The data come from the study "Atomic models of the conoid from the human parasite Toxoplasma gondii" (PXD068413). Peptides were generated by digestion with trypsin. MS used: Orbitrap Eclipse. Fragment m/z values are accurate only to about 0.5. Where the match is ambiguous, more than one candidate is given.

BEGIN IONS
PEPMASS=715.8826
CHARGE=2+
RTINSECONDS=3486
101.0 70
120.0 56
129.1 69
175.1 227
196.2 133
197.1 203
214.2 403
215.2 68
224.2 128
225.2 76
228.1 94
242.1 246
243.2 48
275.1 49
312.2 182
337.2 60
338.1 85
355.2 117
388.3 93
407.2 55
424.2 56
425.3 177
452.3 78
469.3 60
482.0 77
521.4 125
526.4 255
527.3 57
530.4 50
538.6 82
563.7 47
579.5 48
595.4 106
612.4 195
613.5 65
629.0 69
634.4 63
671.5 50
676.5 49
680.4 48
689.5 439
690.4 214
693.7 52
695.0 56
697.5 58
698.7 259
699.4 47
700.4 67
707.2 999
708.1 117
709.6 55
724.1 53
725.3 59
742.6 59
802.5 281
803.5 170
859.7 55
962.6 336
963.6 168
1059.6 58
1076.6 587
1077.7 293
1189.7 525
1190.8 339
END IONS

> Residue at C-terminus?
It is arginine (R).

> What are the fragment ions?
175.1 = y1 | 312.2 = y2 | 425.3 = y3 | 526.4 = y4 | 689.5 = y5 | 802.5 = y6 | 962.6 = y7 | 482.0 = y7(2+) | 1076.6 = y8 | 1189.7 = y9 | 595.4 = y9(2+) | 242.1 = b2 | 355.2 = b3 | 469.3 = b4 | 671.5 = y5-H2O | 1059.6 = y8-NH3 | 224.2 = b2-H2O | 338.1 = b3-NH3 | 452.3 = b4-NH3 | 612.4 = b5-NH3 | 214.2 = a2 | 707.2 = p-H2O(2+) | 527.3 = y4+i | 613.5 = b5-NH3+i | 690.4 = y5+i | 803.5 = y6+i | 963.6 = y7+i | 1077.7 = y8+i | 1190.8 = y9+i

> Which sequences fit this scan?
QLLNC[+57.0215]LYTLHR
Posterior probability: 99%

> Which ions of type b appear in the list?
b2, b3 and b4.

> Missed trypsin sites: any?
None present.